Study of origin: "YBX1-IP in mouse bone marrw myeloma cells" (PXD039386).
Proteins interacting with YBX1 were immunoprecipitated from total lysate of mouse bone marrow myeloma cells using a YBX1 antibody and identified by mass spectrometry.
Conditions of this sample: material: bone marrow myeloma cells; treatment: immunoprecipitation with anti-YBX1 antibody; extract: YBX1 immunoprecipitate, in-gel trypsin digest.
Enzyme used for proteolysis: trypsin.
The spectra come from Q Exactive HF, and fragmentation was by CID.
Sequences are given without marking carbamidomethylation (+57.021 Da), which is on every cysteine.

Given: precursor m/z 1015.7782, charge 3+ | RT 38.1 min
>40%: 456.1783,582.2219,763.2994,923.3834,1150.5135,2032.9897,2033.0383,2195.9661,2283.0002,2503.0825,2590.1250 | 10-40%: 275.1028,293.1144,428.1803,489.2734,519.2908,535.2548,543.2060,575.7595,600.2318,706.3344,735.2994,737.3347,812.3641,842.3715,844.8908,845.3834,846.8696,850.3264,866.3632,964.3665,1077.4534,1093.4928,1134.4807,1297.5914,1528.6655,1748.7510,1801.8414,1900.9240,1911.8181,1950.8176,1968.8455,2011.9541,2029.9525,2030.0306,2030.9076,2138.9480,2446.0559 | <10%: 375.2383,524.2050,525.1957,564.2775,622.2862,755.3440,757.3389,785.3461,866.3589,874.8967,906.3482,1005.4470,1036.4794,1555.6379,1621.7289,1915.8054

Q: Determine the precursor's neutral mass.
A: 3044.313 Da, from (m/z − 1.00728) × 3.

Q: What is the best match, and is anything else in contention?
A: [Acetyl]-SYYSGYSGGLGYGYGSSFGGLGCGCNSIR [99%]

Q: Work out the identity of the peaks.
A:
| m/z | ion |
|---|---|
| 275.1028 | b(2)-H2O |
| 293.1144 | b(2) |
| 375.2383 | y(3) |
| 428.1803 | a(3) |
| 456.1783 | b(3) |
| 489.2734 | y(4) |
| 525.1957 | b(4)-H2O |
| 543.2060 | b(4) |
| 575.7595 | y(11)++ |
| 582.2219 | b(5)-H2O |
| 600.2318 | b(5) |
| 706.3344 | y(6) |
| 735.2994 | a(6) |
| 763.2994 | b(6) |
| 850.3264 | b(7) |
| 866.3589 | y(7) |
| 866.3632 | y(17)-NH3++ |
| 906.3482 | y(8)-NH3 |
| 923.3834 | y(8) |
| 964.3665 | b(9) |
| 1036.4794 | y(9) |
| 1077.4534 | b(10) |
| 1093.4928 | y(10) |
| 1134.4807 | b(11) |
| 1150.5135 | y(11) |
| 1297.5914 | y(12) |
| 1528.6655 | y(15) |
| 1748.7510 | y(17) |
| 1911.8181 | y(18) |
| 1950.8176 | y(19)-H2O |
| 1968.8455 | y(19) |
| 2138.9480 | y(21) |
| 2195.9661 | y(22) |
| 2283.0002 | y(23) |
| 2446.0559 | y(24) |
| 2503.0825 | y(25) |
| 2590.1250 | y(26) |

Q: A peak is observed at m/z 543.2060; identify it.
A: Peak m/z 543.2060 -> b(4): the first 4 residues (SYYS), charge 1+.